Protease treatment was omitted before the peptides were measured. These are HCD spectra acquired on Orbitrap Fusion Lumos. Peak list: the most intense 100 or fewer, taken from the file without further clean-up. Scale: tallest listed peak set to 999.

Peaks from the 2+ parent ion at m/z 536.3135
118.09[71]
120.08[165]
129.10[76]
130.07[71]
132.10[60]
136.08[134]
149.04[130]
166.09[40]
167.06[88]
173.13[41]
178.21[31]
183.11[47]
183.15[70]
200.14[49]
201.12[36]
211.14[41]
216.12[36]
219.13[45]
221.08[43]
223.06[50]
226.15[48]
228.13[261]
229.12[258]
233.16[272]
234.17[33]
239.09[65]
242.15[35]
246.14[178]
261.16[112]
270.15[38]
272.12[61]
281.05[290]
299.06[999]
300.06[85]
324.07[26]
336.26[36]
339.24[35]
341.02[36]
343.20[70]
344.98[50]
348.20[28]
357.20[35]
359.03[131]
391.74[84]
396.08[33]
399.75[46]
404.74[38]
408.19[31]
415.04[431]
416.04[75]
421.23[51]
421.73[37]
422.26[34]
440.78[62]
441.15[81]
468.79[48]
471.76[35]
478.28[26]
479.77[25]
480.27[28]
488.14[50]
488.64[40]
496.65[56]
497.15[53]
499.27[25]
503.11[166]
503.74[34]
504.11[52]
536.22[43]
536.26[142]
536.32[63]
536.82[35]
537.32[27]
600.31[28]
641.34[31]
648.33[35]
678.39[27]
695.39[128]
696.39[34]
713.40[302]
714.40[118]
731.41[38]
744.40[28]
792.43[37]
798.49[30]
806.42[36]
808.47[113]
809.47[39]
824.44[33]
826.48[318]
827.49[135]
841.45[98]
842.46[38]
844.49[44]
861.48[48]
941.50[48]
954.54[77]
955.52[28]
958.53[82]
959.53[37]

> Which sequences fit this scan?
* LPKSWTIQV: very high

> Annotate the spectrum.
118.09 y1, 246.14 y2, 861.48 y7, 958.53 y8, 479.77 y8^2, 211.14 b2, 339.24 b3, 713.40 b6, 357.20 b6^2, 826.48 b7, 954.54 b8, 228.13 y2-18, 229.12 y2-17, 941.50 y8-17, 695.39 b6-18, 348.20 b6-18^2, 808.47 b7-18, 404.74 b7-18^2, 183.15 a2, 798.49 a7, 499.27 PKSW internal, 600.31 PKSWT internal, 480.27 y8^2 iso1, 696.39 b6-18 iso1, 714.40 b6 iso1, 809.47 b7-18 iso1, 827.49 b7 iso1, 959.53 y8 iso1

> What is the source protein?
Transmembrane protease serine 3 (TMPRSS3, P57727), residues 264 to 272.

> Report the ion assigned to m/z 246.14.
For m/z 246.14, the assignment is y2: the last 2 residues (QV), charge 1+.